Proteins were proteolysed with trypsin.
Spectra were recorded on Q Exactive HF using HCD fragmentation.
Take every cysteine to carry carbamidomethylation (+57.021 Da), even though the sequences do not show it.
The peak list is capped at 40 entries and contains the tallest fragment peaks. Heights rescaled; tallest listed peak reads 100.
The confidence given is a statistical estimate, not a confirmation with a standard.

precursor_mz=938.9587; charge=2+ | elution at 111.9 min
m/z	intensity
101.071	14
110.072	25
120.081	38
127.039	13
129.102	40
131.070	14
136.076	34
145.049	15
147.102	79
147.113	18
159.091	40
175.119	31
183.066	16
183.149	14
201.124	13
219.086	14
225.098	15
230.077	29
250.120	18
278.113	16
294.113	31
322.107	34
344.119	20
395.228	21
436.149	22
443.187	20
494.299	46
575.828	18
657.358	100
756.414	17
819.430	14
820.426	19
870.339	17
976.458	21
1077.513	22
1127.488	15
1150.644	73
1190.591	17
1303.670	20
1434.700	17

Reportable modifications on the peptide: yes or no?
No, there is none to report.

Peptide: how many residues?
Length: 16 residues.

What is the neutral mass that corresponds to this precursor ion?
Taking the proton mass 1.00728 off the m/z and then multiplying by 2 gives 1875.903 Da.

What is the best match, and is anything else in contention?
DNNVMLLTSQLESEQR
How sure: 99%

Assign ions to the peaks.
101.071 → imm(Q)
175.119 → y1
230.077 → b2
344.119 → b3
443.187 → b4
976.458 → y8
1077.513 → y9
1190.591 → y10
1303.670 → y11
1434.700 → y12